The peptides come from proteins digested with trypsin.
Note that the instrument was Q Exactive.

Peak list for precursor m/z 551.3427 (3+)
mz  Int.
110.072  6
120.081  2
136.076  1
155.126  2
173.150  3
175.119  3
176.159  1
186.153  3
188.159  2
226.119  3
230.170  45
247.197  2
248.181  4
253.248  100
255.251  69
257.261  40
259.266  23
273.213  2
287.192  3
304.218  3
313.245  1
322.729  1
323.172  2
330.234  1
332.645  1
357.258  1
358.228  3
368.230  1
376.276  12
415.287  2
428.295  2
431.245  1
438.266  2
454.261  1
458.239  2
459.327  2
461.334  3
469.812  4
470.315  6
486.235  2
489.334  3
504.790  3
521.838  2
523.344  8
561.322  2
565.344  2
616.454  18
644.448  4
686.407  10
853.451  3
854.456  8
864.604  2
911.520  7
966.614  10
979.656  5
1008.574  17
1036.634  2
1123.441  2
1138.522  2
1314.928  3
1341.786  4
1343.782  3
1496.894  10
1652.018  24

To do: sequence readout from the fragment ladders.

Neutral precursor mass: 1651.006 Da, from m/z 551.3427 at charge 3+.

Start at 19.018 (water plus a proton) and follow the y series from the C-terminus:
y1 376.276: +357.258 = K(+229.16)
y2 523.344: +147.068 = F
y3 686.407: +163.063 = Y
y5 911.520: +225.113 = a gap that may be P + Q (this step gives no order)
y6 1008.574: +97.054 = P
MH+ exceeds the last y ion by 643.44, corresponding to a gap that may be G + K(+229.16), after taking off the terminal +229.16 (this step gives no order)

b ladder from the N-terminus, baseline proton = 1.007:
b1 287.192: +286.185 = G with the terminal +229.16
b2 644.448: +357.256 = K(+229.16)
b 966.614: +322.166 = a gap of unknown composition
What is left from the last b ion to MH+ less water: 667.39 = a gap of unknown composition

The steps fix [+229.1629]-GK[+229.1629]P(225.113 Da)YFK[+229.1629], where a mass stands for residues that they leave open.

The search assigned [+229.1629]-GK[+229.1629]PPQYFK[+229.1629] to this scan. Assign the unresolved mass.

The gap of 225.113 is PQ, calculated 225.111.
Total: 1651.007 Da calculated, 1651.006 Da from the precursor.

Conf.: 99%
What each peak is:
120.081  F immonium
136.076  Y immonium
230.170  intact tag
287.192  b1
322.729  b2(2+)
376.276  y1
504.790  y6(2+)
523.344  y2
565.344  b6(2+)
616.454  a2
644.448  b2
686.407  y3
911.520  y5
966.614  b5
1008.574  y6
1652.018  precursor